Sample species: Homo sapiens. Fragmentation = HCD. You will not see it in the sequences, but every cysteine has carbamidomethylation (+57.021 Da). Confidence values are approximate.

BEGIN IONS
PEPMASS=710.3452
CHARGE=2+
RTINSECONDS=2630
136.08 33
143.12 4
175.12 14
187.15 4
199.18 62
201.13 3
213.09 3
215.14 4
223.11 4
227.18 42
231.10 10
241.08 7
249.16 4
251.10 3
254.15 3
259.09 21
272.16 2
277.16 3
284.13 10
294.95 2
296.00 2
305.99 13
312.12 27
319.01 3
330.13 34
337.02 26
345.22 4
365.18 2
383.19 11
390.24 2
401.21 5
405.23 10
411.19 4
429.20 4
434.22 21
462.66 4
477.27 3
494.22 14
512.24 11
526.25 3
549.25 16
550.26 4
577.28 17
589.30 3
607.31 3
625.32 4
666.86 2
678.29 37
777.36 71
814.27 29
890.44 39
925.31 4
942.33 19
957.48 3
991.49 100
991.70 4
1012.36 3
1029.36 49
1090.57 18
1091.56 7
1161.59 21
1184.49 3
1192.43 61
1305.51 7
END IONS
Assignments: 175.12 [y1], 434.22 [y3], 549.25 [y4], 678.29 [y5], 777.36 [y6], 890.44 [y7], 991.49 [y8], 1090.57 [y9], 1161.59 [y10], 259.09 [b2], 330.13 [b3], 429.20 [b4], 241.08 [b2-H2O], 312.12 [b3-H2O], 411.19 [b4-H2O], 512.24 [b5-H2O], 625.32 [b6-H2O], 231.10 [a2], 401.21 [a4], 187.15 [TL-CO internal], 201.13 [VT internal], 215.14 [TL internal], 254.15 [AVT-H2O internal], 272.16 [AVT internal]
Shortlist:
* EEAVTLVEDMQR (0.99)
Precursor mass error: +3.3 ppm | Bond coverage: 9 of 11 | Protein match: Zinc finger protein 263 (ZNF263, O14978) | Position in protein: 110-121 | Order taken from the database: M10-Q11